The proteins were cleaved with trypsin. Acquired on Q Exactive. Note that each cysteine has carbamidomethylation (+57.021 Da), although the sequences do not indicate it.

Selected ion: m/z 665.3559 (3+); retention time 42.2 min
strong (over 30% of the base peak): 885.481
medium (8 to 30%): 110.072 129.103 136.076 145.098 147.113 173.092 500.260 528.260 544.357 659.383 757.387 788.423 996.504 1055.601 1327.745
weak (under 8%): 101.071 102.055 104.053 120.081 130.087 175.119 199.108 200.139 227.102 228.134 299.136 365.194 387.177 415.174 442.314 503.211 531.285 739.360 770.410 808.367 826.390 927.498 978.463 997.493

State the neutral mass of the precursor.
1993.046 Da, from (m/z − 1.00728) × 3.

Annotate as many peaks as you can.
y1: 147.113
y4: 544.357
y5: 659.383
y6: 788.423
y7: 885.481
y9: 1055.601
b4: 415.174
b5: 528.260
b7: 739.360
b8: 826.390
b10: 996.504
y1-H2O: 129.103
y1-NH3: 130.087
y3-NH3 2+: 200.139
y6-H2O: 770.410
b8-H2O: 808.367
b10-H2O: 978.463
a4: 387.177
a5: 500.260
internal PE-CO: 199.108
internal PE: 227.102
internal PNS: 299.136
internal GGHL: 365.194
imm. Q: 101.071
imm. E: 102.055
imm. H: 110.072
imm. Y: 136.076

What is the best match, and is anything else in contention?
YGGHLPNSIGIPEDQLRK
ID confidence: high, 99%

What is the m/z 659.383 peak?
Peak m/z 659.383 -> y5: the last 5 residues (DQLRK), charge 1+.